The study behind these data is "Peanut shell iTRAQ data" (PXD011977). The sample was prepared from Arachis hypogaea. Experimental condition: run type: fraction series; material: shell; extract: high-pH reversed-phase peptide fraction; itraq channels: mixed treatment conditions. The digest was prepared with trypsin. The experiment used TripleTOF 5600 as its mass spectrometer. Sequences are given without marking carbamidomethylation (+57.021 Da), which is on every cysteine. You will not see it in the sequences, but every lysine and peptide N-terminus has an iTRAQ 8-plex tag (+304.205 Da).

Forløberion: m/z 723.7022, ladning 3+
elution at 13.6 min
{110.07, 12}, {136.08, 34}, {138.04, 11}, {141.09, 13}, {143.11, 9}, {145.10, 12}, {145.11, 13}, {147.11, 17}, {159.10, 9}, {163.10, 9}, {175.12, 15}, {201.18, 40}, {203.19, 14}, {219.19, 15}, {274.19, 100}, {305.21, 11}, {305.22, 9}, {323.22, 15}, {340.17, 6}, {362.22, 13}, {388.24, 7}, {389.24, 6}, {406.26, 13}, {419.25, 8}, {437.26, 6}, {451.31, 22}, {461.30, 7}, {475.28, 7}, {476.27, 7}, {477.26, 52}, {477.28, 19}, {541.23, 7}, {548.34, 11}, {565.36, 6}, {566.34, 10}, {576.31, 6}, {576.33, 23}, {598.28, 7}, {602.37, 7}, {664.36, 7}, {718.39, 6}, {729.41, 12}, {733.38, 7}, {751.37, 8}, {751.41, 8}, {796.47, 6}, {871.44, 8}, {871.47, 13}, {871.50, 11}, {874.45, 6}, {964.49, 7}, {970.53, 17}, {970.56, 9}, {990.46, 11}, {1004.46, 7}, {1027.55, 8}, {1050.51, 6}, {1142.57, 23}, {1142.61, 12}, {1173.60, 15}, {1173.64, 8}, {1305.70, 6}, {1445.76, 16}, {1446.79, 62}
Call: GSTGGSPDSYNLYDK
Est. probability: 90%
Also possible: none close
PTMs: only the fixed ones | Formula: C80[13C]14H145N23[15N]2O33 | Precursor mass error: +0.0 ppm | Share of listed intensity explained: 13% | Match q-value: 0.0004 | Neutral mass: 2168.085 Da | Residues whose order the peaks leave open: G1-G5, P7-S9, Y10-L12
Explained peaks:
{110.07, 12} = none, {136.08, 34} = immonium Y, {138.04, 11} = none, {141.09, 13} = none, {143.11, 9} = none, {145.10, 12} = none, {145.11, 13} = none, {147.11, 17} = none, {159.10, 9} = none, {163.10, 9} = none, {175.12, 15} = none, {201.18, 40} = none, {203.19, 14} = none, {219.19, 15} = none, {274.19, 100} = none, {305.21, 11} = none, {305.22, 9} = none, {323.22, 15} = none, {340.17, 6} = none, {362.22, 13} = none, {388.24, 7} = none, {389.24, 6} = none, {406.26, 13} = none, {419.25, 8} = none, {437.26, 6} = none, {451.31, 22} = y1, {461.30, 7} = none, {475.28, 7} = none, {476.27, 7} = none, {477.26, 52} = none, {477.28, 19} = none, {541.23, 7} = none, {548.34, 11} = y2-H2O, {565.36, 6} = none, {566.34, 10} = y2, {576.31, 6} = none, {576.33, 23} = none, {598.28, 7} = none, {602.37, 7} = none, {664.36, 7} = b5, {718.39, 6} = none, {729.41, 12} = y3, {733.38, 7} = b6-H2O, {751.37, 8} = b6, {751.41, 8} = none, {796.47, 6} = none, {871.44, 8} = none, {871.47, 13} = none, {871.50, 11} = none, {874.45, 6} = none, {964.49, 7} = none, {970.53, 17} = none, {970.56, 9} = none, {990.46, 11} = none, {1004.46, 7} = none, {1027.55, 8} = none, {1050.51, 6} = b9, {1142.57, 23} = none, {1142.61, 12} = none, {1173.60, 15} = none, {1173.64, 8} = none, {1305.70, 6} = none, {1445.76, 16} = none, {1446.79, 62} = none
Apparently also in the isolation window: GDVPSNLADVR (2+, m/z 723.90): 175.12: y1 | 274.19: y2 | 477.26: b2 | 871.47: y8 | 874.45: b6 | 970.53: y9 | 1173.60: b9